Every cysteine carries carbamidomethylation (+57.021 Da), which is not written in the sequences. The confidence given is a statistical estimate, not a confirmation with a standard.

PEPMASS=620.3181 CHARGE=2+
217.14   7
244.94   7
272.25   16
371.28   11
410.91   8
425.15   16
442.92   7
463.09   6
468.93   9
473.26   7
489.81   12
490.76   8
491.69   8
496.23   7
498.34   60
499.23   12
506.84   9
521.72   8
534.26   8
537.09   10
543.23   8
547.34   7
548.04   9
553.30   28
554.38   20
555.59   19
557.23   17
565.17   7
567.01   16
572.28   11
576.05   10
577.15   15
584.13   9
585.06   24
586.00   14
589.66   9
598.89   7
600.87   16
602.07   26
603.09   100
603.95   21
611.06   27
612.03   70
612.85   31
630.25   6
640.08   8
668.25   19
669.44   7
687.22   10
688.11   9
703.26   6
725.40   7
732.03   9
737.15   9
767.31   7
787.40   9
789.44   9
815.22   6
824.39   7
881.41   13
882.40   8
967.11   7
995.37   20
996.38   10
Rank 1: MLGGGGVDGAIHR - almost certain, 99%
PTMs: none
Intensity explained: 27%
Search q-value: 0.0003
Observed mass: 1238.622 Da
Residues whose order the peaks leave open: M1-L2, I11-R13
Identified fragments: 217.14 is a2, 244.94 is b2, 425.15 is y3, 473.26 is b6, 496.23 is y4, 498.34 is y11++, 553.30 is y5, 572.28 is b7, 668.25 is y6, 669.44 is y6 M+1, 687.22 is b8, 767.31 is y7, 815.22 is b10, 824.39 is y8, 881.41 is y9, 882.40 is y9 M+1, 995.37 is y11, 996.38 is y11 M+1

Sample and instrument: Proteins were cut into peptides with trypsin. Fragmentation method: CID. Expect fragment mass errors of up to 0.5 m/z.